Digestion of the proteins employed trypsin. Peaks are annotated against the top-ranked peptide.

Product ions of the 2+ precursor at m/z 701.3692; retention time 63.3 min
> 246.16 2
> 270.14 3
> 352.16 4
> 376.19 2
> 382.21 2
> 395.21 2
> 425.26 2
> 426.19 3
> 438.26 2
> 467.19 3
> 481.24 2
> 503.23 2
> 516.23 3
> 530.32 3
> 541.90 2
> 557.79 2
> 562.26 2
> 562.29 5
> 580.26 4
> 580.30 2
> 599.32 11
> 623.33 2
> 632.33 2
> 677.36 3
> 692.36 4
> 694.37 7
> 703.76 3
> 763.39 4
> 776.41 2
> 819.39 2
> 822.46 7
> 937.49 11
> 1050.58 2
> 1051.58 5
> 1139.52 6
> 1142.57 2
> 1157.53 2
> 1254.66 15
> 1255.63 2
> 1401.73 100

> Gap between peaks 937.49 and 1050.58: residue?
Measured gap 113.09 versus residue mass 113.08: a match to leucine or isoleucine (L/I).

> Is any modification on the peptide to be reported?
No modifications to list.

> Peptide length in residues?
Residues: 12.

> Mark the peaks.
y5 623.33, y6 +A 694.37, y7 +K 822.46, y8 +D 937.49, y9 +L 1050.58, y10++ +F 599.32, y11 +G 1254.66, b3 +FGF 352.16, b5 +LD 580.26, b10 1142.57, b11 +L 1255.63, y6-NH3 677.36, b5-H2O 562.26, b9-H2O++ 481.24, prec-H2O++ 692.36, prec 1401.73, int. FLD 376.19

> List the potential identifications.
- FGFLDKAEAYLK 0.99